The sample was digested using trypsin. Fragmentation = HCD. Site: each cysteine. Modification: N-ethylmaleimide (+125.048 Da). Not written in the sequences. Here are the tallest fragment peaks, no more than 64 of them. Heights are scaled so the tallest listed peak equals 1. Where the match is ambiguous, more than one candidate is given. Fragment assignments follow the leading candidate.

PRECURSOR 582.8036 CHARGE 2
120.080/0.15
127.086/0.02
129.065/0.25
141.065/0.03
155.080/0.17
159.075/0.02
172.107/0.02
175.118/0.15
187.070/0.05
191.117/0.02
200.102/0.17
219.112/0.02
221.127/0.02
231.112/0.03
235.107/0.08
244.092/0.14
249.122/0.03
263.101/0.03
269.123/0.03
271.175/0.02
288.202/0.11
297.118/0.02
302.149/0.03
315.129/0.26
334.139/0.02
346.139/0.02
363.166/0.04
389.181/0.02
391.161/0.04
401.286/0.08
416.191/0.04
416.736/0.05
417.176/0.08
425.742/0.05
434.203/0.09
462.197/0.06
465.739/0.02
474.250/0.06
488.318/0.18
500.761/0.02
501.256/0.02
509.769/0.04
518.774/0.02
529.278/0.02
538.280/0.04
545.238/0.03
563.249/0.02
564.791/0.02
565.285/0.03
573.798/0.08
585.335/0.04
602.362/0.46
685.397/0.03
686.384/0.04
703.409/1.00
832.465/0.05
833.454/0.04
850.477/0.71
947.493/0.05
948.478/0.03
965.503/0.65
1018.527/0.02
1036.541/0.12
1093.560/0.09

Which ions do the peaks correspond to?
120.080 -> F immonium; 129.065 -> b2; 159.075 -> int AD-CO; 172.107 -> a3; 175.118 -> y1; 187.070 -> int AD; 200.102 -> b3; 221.127 -> int FT-CO; 231.112 -> int FT-H2O; 235.107 -> int DF-CO; 244.092 -> int GAD; 249.122 -> int FT; 263.101 -> int DF; 271.175 -> y2-NH3; 288.202 -> y2; 297.118 -> b4-H2O; 315.129 -> b4; 334.139 -> int ADF; 363.166 -> int FTN; 391.161 -> int GADF; 401.286 -> y3; 416.736 -> y7-H2O++; 425.742 -> y7++; 434.203 -> a5; 462.197 -> b5; 474.250 -> y8-H2O++; 488.318 -> y4; 509.769 -> y9-H2O++; 518.774 -> y9++; 538.280 -> y10-H2O++; 545.238 -> b6-H2O; 563.249 -> b6; 573.798 -> precursor-H2O++; 585.335 -> y5-NH3; 602.362 -> y5; 685.397 -> y6-H2O; 686.384 -> y6-NH3; 703.409 -> y6; 832.465 -> y7-H2O; 833.454 -> y7-NH3; 850.477 -> y7; 947.493 -> y8-H2O; 948.478 -> y8-NH3; 965.503 -> y8; 1018.527 -> y9-H2O; 1036.541 -> y9; 1093.560 -> y10

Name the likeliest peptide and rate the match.
1. AGADFTNSLLR	near certain, 99%

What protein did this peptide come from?
malate dehydrogenase (FGENESH: predicted gene_15.109, A0A0K3CQJ5, Rhodotorula toruloides), residues 2342 to 2352; the same sequence is also encoded elsewhere (other genes: 1).

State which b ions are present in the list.
b2, b3, b4, b5 and b6.